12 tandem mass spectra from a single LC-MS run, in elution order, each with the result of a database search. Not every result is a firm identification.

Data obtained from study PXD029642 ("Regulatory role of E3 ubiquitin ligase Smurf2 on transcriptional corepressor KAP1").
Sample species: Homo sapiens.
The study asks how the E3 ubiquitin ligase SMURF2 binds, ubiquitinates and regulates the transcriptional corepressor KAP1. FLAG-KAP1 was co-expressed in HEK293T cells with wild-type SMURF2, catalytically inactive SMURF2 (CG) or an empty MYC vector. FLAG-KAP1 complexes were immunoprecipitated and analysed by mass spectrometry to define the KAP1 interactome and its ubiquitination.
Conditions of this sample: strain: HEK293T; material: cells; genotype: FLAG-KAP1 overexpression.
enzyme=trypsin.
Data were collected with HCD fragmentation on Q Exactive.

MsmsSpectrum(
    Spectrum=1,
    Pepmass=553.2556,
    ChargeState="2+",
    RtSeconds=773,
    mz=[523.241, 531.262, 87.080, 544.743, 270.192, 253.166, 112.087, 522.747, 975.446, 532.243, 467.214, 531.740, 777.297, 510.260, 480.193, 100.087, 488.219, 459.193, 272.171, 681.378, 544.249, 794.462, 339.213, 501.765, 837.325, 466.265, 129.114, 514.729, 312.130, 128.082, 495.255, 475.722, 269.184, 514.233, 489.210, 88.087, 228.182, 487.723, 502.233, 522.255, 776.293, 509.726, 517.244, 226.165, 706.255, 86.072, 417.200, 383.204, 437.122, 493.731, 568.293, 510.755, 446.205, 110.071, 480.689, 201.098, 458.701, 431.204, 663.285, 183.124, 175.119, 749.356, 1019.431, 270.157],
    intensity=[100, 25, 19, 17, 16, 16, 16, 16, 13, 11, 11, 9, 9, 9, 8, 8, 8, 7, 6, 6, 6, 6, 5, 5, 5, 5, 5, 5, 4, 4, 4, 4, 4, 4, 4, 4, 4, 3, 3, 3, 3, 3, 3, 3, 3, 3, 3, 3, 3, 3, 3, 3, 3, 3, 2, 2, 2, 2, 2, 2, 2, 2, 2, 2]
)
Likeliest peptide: LRPEREPR and an iron(III) ion in place of three protons (+52.911 Da), position not fixed by the fragments (confidence 30%) or none of these (confidence 70%)
Precursor neutral mass: 1104.497 Da
Fragment annotation: precursor-NH3++ = 544.743, b2 = 270.192, b2-NH3 = 253.166, Imm-R-NH3 = 112.087, y2 = 272.171, precursor-H2O++ = 544.249, Imm-R = 129.114, y3-H2O = 383.204, y1 = 175.119, y4-H2O++ = 270.157

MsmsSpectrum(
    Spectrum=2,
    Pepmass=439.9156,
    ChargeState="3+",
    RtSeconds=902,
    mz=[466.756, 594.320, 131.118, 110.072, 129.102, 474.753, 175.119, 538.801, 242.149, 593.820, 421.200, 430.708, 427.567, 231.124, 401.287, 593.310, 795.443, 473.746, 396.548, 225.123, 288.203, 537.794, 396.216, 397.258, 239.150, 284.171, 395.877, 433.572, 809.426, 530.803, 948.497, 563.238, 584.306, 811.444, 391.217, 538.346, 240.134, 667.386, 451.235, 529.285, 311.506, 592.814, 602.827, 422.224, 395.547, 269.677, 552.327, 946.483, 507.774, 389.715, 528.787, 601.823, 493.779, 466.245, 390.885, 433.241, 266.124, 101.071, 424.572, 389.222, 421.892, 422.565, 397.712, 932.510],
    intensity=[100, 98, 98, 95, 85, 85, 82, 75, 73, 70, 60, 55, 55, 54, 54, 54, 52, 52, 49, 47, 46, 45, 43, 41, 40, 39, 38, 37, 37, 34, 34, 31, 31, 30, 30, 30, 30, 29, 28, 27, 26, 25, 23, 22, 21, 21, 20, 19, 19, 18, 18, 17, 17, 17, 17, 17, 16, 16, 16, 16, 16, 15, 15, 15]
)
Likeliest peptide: IQKH[+15.9949]QEHILR (confidence 70%) or none of these (confidence 30%)
Precursor neutral mass: 1316.725 Da
Fragment annotation: y9-NH3++ = 594.320, Imm-H = 110.072, y7++ = 474.753, y1 = 175.119, y8++ = 538.801, b2 = 242.149, y9-H2O++ = 593.820, y3 = 401.287, y6 = 795.443, b2-NH3 = 225.123, y2 = 288.203, y7 = 948.497, y4 = 538.346, y5 = 667.386, y9++ = 602.827, y4++ = 269.677, y6-NH3++ = 389.715, y7-NH3++ = 466.245, Imm-Q = 101.071, y6-H2O++ = 389.222

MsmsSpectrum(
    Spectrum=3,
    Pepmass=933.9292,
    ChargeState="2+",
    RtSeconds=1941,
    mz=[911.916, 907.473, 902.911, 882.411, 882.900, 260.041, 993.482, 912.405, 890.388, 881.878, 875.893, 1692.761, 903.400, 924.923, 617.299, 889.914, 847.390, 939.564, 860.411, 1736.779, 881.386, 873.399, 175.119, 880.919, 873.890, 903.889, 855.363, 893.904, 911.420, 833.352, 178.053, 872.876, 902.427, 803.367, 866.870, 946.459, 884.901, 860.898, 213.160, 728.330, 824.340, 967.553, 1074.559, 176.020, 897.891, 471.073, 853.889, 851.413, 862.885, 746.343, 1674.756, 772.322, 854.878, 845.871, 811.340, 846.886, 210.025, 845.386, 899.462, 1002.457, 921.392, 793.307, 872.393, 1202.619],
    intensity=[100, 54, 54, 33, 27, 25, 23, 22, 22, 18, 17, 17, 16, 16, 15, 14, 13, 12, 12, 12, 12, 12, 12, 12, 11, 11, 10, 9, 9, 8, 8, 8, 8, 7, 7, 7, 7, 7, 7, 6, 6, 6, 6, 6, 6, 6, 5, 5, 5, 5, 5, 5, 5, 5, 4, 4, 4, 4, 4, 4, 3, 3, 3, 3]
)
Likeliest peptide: VLVNDAQKVTEGQQER with an iron(III) ion in place of three protons (+52.911 Da) (unlocalised) (confidence 90%)
Taxon: Homo sapiens
Precursor neutral mass: 1865.844 Da
Fragment annotation: y15-NH3++ = 875.893, b15 = 1692.761, b8-H2O = 903.400, precursor-H2O++ = 924.923, y5 = 617.299, y7 = 847.390, y1 = 175.119, y8 = 946.459, b2 = 213.160, y6-H2O = 728.330, y9 = 1074.559, y6 = 746.343, b15-H2O = 1674.756, b15++ = 846.886, b9-H2O = 1002.457, b8 = 921.392, b7 = 793.307, y10 = 1202.619

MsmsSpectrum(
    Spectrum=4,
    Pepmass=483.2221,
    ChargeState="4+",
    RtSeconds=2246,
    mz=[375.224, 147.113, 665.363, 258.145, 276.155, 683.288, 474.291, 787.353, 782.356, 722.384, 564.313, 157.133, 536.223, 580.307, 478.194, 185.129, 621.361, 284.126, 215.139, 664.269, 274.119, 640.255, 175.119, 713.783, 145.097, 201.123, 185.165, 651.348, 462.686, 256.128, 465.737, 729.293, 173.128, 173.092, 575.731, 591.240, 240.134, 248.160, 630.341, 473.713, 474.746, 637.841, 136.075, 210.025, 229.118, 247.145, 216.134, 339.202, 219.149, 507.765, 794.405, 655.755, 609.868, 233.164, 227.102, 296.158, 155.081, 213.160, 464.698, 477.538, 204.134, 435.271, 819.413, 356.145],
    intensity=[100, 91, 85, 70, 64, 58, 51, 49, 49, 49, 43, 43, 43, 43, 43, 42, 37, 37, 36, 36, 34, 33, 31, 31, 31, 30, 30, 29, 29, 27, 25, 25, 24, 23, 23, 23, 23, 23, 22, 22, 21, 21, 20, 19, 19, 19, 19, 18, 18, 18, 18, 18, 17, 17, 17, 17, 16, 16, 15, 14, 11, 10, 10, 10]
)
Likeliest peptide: SKKVEEAEPEEFVVEK with an iron(III) ion in place of three protons (+52.911 Da) (unlocalised) (confidence 40%) or none of these (confidence 60%)
Precursor neutral mass: 1928.859 Da
Fragment annotation: y3 = 375.224, y1 = 147.113, b7+++ = 258.145, y2 = 276.155, y4 = 474.291, y5 = 621.361, b2 = 216.134, internal-PEE = 356.145

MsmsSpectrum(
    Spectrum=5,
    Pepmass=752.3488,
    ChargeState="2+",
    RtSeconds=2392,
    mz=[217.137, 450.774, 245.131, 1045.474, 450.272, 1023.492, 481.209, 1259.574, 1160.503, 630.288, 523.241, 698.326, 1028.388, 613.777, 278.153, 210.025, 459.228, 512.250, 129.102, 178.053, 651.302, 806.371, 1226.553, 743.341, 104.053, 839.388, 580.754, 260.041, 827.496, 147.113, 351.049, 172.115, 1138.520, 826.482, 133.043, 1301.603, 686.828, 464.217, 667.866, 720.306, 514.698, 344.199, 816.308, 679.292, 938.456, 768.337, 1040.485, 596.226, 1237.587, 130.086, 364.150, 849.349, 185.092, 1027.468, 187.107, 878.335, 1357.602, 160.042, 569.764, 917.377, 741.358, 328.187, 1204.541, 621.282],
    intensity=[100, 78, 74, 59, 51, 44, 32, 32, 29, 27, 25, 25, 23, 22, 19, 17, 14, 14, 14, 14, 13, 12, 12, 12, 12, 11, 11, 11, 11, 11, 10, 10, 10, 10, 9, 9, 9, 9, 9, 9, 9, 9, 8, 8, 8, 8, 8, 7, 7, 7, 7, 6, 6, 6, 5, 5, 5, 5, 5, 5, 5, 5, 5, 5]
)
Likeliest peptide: MIVDPVEPHGEMK with a sodium ion in place of a proton (+21.982 Da); the site is not settled (confidence 90%)
Taxon: Homo sapiens
Precursor neutral mass: 1502.683 Da
Fragment annotation: a2 = 217.137, b2 = 245.131, y9 = 1023.492, b4 = 481.209, y11 = 1259.574, y10 = 1160.503, y11++ = 630.288, y6 = 698.326, b11++ = 613.777, y2 = 278.153, y9++ = 512.250, y1-H2O = 129.102, b7 = 806.371, b11 = 1226.553, precursor-H2O++ = 743.341, Imm-M = 104.053, y10++ = 580.754, y1 = 147.113, y12++ = 686.828, y4 = 464.217, b3 = 344.199, b12++ = 679.292, b9 = 1040.485, y1-NH3 = 130.086, y11-H2O++ = 621.282

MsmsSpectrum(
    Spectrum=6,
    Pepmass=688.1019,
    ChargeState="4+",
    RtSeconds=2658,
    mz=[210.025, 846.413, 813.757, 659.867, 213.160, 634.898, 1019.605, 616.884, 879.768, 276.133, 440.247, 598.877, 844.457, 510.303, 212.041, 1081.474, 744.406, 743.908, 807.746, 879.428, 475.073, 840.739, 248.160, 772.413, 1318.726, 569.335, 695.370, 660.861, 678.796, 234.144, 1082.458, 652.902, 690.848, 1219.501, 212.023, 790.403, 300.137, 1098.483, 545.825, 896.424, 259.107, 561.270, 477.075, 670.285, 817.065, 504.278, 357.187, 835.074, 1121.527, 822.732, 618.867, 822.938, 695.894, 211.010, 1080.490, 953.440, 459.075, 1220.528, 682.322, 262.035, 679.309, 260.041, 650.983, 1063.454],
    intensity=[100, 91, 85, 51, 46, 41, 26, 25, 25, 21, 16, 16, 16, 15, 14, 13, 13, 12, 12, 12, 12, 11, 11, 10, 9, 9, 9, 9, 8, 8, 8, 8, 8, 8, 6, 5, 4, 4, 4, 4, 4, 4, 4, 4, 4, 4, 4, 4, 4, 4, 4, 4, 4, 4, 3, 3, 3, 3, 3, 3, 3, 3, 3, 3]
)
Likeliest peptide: IVAERPGTNS[+79.9663]TGPAPMAPPRAPGPLSK (confidence 40%) or IVAERPGT[+79.9663]NSTGPAPMAPPRAPGPLSK (confidence 40%) or IVAERPGTNST[+79.9663]GPAPMAPPRAPGPLSK (confidence 10%)
These differ only in where the modification sits.
Taxon: Homo sapiens
Precursor neutral mass: 2748.378 Da
Fragment annotation for the first candidate: y25+++ = 846.413, y13++ = 659.867, b2 = 213.160, y10 = 1019.605, y26+++ M+1 = 879.768, y13+++ = 440.247, y10++ = 510.303, y15++ M+1 = 744.406, y15++ = 743.908, y26+++ = 879.428, y16++ = 772.413, y13 = 1318.726, b5 = 569.335, y2 = 234.144, internal-APM = 300.137, y11++ = 545.825, internal-AER = 357.187, y24+++ = 822.732, y17++ = 822.938

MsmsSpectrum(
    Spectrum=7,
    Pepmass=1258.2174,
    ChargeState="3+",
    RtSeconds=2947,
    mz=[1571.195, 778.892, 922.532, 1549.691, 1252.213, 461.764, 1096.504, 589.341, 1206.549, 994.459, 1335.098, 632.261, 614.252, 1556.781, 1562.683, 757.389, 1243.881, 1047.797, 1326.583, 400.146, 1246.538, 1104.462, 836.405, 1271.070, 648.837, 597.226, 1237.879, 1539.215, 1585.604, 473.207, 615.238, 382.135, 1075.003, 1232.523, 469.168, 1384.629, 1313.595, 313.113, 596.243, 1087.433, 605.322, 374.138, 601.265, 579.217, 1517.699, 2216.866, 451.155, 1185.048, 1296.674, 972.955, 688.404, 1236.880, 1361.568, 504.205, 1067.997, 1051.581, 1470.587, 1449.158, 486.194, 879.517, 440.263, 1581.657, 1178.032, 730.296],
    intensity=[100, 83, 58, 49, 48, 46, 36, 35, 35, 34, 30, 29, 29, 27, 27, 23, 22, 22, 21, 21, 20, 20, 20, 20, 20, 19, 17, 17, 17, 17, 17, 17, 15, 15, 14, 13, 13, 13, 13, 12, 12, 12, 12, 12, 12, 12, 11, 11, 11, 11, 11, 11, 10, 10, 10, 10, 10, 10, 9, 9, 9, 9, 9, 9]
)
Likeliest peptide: QGSGSSQPM[+15.9949]EVQEGYGFGSGDDPYSSAEPHVSGVK[+43.0058]R (confidence 25%) or none of these (confidence 75%)
Precursor neutral mass: 3771.630 Da
Fragment annotation: y29++ = 1571.195, y14++ = 778.892, y8 = 922.532, precursor-H2O+++ = 1252.213, y8++ = 461.764, y21++ = 1096.504, y5 = 589.341, y23++ = 1206.549, y19++ = 994.459, y25++ = 1335.098, b7 = 632.261, b7-H2O = 614.252, y14 = 1556.781, y29-NH3++ = 1562.683, y25-NH3++ = 1326.583, b5-NH3 = 400.146, b11 = 1104.462, y15++ = 836.405, y24++ = 1271.070, y12++ = 648.837, internal-PM[+15.9949]EV = 473.207, b7-NH3 = 615.238, b12 = 1232.523, y26++ = 1384.629, b4-NH3 = 313.113, b11-NH3 = 1087.433, y11++ = 605.322, internal-PM[+15.9949]E = 374.138, internal-PM[+15.9949]EVQ = 601.265, b22 = 2216.866, y12 = 1296.674, y6 = 688.404, precursor-CH4SO+++ = 1236.880, b13 = 1361.568, b6 = 504.205, y20++ = 1067.997, y27++ = 1449.158, b6-H2O = 486.194, b15 = 1581.657, y22++ = 1178.032

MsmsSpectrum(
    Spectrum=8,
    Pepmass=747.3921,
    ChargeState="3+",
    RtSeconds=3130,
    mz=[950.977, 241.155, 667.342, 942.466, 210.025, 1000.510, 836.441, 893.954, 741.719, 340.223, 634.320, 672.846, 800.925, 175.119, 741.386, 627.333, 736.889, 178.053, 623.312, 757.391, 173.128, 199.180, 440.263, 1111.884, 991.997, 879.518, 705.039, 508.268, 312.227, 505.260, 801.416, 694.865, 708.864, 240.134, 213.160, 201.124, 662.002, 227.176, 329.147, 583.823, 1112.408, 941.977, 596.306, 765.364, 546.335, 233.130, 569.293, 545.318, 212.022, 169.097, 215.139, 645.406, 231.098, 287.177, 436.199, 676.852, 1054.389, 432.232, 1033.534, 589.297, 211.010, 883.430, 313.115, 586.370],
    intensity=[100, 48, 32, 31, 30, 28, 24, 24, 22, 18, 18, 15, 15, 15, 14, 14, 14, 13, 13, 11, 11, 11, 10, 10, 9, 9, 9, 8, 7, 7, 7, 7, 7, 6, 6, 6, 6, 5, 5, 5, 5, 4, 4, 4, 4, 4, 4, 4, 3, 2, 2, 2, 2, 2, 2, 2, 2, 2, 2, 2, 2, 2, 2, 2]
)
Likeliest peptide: [+27.9949]-VLVNDAQKVTEGQQERLER (confidence 85%) or none of these (confidence 15%)
Cleavages seen: 12 of 18
Taxon: Homo sapiens
Precursor neutral mass: 2239.154 Da
Fragment annotation: y16++ = 950.977, b2 = 241.155, y17+++ = 667.342, y16-NH3++ = 942.466, y17++ = 1000.510, y14++ = 836.441, y15++ = 893.954, precursor-NH3+++ = 741.719, b3 = 340.223, y16+++ = 634.320, y11++ = 672.846, y13++ = 800.925, y1 = 175.119, precursor-H2O+++ = 741.386, y12++ = 736.889, y10++ = 623.312, internal-VT-CO = 173.128, y17-NH3++ = 991.997, y18+++ = 705.039, y8++ = 508.268, a3 = 312.227, a2 = 213.160, internal-VT = 201.124, internal-VND = 329.147, y16-H2O++ = 941.977, b5 = 569.293, internal-TE = 231.098, y4++ = 287.177, b18++ = 1033.534

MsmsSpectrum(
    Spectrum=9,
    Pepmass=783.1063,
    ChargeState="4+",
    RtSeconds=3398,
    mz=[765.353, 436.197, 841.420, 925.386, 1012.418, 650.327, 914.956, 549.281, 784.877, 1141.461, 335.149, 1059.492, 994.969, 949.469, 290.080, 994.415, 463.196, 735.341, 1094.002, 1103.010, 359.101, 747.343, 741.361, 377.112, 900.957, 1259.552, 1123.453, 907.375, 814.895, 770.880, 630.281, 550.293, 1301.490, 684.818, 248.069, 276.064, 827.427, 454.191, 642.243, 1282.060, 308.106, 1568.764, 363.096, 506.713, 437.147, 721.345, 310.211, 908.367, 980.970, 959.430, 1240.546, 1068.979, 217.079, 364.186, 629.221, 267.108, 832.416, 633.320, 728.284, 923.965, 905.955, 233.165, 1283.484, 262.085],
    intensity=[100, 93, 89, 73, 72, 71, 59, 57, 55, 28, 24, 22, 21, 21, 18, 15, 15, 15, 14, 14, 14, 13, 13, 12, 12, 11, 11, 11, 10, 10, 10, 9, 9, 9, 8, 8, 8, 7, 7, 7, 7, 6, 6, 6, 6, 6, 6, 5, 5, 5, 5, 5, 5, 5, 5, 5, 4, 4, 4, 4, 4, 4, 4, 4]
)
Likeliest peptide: TVYC[+47.9847]NVHKHEPLVLFC[+57.0215]ESC[+57.0215]DTLTC[+57.0215]R (confidence 85%) or none of these (confidence 15%)
Cleavages seen: 16 of 24
Taxon: Homo sapiens
Precursor neutral mass: 3128.396 Da
Fragment annotation: y6 = 765.353, y3 = 436.197, b14++ = 841.420, y7 = 925.386, y8 = 1012.418, y5 = 650.327, b15++ = 914.956, y4 = 549.281, b13++ = 784.877, y9 = 1141.461, y2 = 335.149, b17++ = 1059.492, b16++ = 994.969, internal-C[+57.0215]E = 290.080, y8-H2O = 994.415, y7++ = 463.196, b12++ = 735.341, b18-H2O++ = 1094.002, b18++ = 1103.010, internal-C[+57.0215]ES-H2O = 359.101, y6-H2O = 747.343, internal-C[+57.0215]ES = 377.112, b10 = 1259.552, y9-H2O = 1123.453, y7-H2O = 907.375, b10++ = 630.281, y10 = 1301.490, internal-SC[+57.0215] = 248.069, internal-C[+57.0215]D = 276.064, y7-H2O++ = 454.191, y10-H2O++ = 642.243, b21-H2O++ = 1282.060, internal-FC[+57.0215] = 308.106, b13 = 1568.764, internal-SC[+57.0215]D = 363.096, y8++ = 506.713, internal-FC[+57.0215]E = 437.147, internal-PLV = 310.211, y7-NH3 = 908.367, b20++ = 1240.546, y17++ = 1068.979, b3 = 364.186, b5 = 629.221, internal-HE = 267.108, b14-H2O++ = 832.416, b15-H2O++ = 905.955, y10-H2O = 1283.484, internal-TC[+57.0215] = 262.085

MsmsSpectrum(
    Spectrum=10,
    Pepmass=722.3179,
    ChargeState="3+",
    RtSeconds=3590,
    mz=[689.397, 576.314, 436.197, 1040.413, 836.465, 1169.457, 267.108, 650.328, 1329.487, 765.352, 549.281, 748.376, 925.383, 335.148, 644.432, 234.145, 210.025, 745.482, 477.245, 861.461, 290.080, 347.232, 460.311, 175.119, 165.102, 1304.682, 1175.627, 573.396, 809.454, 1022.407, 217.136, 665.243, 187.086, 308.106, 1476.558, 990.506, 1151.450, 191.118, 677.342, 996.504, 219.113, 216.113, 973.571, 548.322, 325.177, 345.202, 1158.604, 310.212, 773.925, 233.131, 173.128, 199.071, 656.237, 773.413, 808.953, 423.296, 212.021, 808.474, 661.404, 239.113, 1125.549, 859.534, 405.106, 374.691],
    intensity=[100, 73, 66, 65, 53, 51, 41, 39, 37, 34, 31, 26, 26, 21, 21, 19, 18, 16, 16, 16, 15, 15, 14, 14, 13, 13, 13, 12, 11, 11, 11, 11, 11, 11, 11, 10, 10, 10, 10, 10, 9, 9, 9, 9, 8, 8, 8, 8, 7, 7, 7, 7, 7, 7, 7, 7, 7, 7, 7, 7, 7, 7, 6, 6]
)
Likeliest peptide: HEPLVLFC[+57.0215]ES[+27.9949]C[+57.0215]DTLTC[+57.0215]R (confidence 90%)
Cleavages seen: 14 of 16
Taxon: Homo sapiens
Precursor neutral mass: 2163.932 Da
Fragment annotation: b6 = 689.397, b5 = 576.314, y3 = 436.197, y8 = 1040.413, b7 = 836.465, y9 = 1169.457, b2 = 267.108, y5 = 650.328, y10 = 1329.487, y6 = 765.352, y4 = 549.281, y7 = 925.383, y2 = 335.148, b4 = 477.245, internal-C[+57.0215]E = 290.080, y1 = 175.119, y8-H2O = 1022.407, y10++ = 665.243, internal-FC[+57.0215] = 308.106, y11 = 1476.558, y9-H2O = 1151.450, b8 = 996.504, a5 = 548.322, b6++ = 345.202, internal-PLV = 310.212, y10-H2O++ = 656.237, internal-PLVL = 423.296, a7 = 808.474, a6 = 661.404, a2 = 239.113, internal-C[+57.0215]ES[+27.9949] = 405.106

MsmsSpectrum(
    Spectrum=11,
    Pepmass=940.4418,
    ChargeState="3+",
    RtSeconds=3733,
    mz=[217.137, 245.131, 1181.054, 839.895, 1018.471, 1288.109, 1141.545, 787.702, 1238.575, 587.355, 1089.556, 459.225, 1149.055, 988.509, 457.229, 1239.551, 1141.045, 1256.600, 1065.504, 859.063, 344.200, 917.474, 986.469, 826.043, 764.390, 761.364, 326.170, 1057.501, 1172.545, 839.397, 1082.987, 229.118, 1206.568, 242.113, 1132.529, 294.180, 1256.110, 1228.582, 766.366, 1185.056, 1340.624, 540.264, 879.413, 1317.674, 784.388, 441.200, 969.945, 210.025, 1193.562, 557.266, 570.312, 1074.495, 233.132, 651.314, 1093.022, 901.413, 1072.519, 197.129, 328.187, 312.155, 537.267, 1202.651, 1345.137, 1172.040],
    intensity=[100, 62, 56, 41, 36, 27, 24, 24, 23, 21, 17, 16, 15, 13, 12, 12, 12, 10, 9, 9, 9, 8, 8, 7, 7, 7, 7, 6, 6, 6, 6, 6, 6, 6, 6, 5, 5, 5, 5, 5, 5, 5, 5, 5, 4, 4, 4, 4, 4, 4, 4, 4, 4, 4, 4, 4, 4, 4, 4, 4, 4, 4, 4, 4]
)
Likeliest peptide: MIVDPVEPHGEM[+15.9949]KFQWDLNAW[+31.9898]TK (confidence 85%) or none of these (confidence 15%)
Cleavages seen: 15 of 22
Taxon: Homo sapiens
Precursor neutral mass: 2818.304 Da
Fragment annotation: a2 = 217.137, b2 = 245.131, y19++ = 1181.054, y16++ = 1018.471, y21++ = 1288.109, y20++ = 1238.575, b4 = 459.225, y19-CH4SO++ = 1149.055, y8 = 1065.504, y21+++ = 859.063, b3 = 344.200, y16-CH4SO++ = 986.469, y20+++ = 826.043, y6 = 764.390, internal-PVE = 326.170, b10-H2O = 1057.501, y19-NH3++ = 1172.545, y17++ = 1082.987, internal-VE = 229.118, y20-CH4SO++ = 1206.568, y18++ = 1132.529, y10 = 1340.624, y7 = 879.413, b7 = 784.388, internal-DPVE = 441.200, y15++ = 969.945, y9 = 1193.562, y17-NH3++ = 1074.495, y5 = 651.314, y14++ = 901.413, internal-PV = 197.129, internal-IVD = 328.187, internal-VDP = 312.155, y4 = 537.267, y19-H2O++ = 1172.040

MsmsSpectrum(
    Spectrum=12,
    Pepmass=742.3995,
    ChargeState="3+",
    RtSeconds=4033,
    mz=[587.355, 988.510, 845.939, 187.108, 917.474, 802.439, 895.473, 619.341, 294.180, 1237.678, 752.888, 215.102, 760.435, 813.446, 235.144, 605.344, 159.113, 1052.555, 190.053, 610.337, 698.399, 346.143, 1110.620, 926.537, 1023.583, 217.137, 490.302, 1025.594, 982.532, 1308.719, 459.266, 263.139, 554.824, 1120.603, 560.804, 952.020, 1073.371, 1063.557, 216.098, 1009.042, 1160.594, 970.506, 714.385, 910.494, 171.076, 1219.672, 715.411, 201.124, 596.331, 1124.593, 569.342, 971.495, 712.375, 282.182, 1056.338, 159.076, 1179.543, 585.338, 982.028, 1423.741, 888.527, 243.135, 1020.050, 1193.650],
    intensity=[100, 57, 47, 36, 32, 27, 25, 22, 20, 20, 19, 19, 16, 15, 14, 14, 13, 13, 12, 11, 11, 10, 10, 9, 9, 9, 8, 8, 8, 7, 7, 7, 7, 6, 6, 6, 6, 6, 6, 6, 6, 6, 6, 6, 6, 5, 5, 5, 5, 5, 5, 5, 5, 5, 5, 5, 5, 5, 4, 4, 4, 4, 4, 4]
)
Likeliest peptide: VSLERLDLD[-18.0106]LTADSQPPVFK (confidence 55%) or VSLERLDLDLT[-18.0106]ADSQPPVFK (confidence 35%)
These differ only in where the modification sits.
Taxon: Homo sapiens
Precursor neutral mass: 2224.177 Da
Fragment annotation for the first candidate: y5 = 587.355, y9 = 988.510, b2 = 187.108, y8 = 917.474, y7 = 802.439, b11++ = 619.341, y2 = 294.180, b11 = 1237.678, b7 = 813.446, a2 = 159.113, b11-H2O++ = 610.337, b8 = 926.537, y4 = 490.302, b12 = 1308.719, y19++ = 1063.557, internal-SQ = 216.098, y9-H2O = 970.506, b11-H2O = 1219.672, y6 = 715.411, internal-SL = 201.124, b13++ = 712.375, b3-H2O = 282.182, b5 = 585.338, b13 = 1423.741, internal-LE = 243.135, y18++ = 1020.050